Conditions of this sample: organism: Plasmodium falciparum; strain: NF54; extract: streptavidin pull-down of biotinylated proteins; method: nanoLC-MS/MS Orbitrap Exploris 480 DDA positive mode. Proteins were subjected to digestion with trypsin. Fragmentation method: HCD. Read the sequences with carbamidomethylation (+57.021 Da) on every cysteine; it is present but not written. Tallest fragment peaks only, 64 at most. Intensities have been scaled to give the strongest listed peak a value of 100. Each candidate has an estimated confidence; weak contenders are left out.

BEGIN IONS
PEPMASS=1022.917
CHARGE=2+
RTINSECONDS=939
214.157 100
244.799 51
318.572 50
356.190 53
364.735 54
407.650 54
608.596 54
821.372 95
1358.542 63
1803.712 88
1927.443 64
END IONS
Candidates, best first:
1. QINDSEGDDSYTNDENTK (60%)
Observed mass: 2043.819 Da
Peak assignments:
214.157  a2
356.190  b3
821.372  y7
1358.542  y12
1803.712  y16